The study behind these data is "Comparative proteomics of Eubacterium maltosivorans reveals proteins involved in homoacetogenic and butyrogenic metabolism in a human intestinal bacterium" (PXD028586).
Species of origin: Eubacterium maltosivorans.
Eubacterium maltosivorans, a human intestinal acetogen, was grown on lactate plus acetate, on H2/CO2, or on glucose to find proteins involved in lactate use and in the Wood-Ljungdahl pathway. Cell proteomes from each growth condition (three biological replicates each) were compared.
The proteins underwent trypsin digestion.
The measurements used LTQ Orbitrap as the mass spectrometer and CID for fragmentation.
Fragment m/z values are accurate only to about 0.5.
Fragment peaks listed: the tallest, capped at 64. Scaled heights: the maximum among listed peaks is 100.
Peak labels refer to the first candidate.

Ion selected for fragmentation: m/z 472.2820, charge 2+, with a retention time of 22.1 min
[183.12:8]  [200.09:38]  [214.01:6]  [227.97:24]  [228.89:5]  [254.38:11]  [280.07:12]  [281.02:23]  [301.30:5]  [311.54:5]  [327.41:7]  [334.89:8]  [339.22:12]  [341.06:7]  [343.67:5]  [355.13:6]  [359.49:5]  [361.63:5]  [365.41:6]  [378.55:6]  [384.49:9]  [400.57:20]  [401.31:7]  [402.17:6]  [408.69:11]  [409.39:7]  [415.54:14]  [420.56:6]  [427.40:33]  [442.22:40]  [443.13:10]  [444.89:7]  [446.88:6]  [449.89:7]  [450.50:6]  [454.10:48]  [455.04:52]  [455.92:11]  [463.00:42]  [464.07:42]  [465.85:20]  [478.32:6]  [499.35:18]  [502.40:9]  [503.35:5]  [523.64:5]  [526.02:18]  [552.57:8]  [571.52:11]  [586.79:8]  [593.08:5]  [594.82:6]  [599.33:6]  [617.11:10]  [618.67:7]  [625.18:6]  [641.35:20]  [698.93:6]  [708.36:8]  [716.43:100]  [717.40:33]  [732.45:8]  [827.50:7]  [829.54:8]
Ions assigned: 716.43: y7, 463.00: precursor-H2O^2, 442.22: b4, 200.09: a2, 717.40: y7+i, 227.97: b2, 641.35: a7, 499.35: b5, 415.54: y8^2, 617.11: y6, 443.13: b4+i, 502.40: y5, 829.54: y8, 599.33: y6-H2O
Peptide call: NIVDGLGKK
Probability: 95%
Other contenders: -
Theoretical neutral mass: 942.5498 Da
Share of listed intensity explained: 40%
Backbone bonds with an ion: 5 of 8
From protein: Formate--tetrahydrofolate ligase (fhs, A0A4P9C900)
Protein positions: 177-185
Taxon: Eubacterium maltosivorans
Observed mass: 942.549 Da
Order not shown by the fragments: L6-K9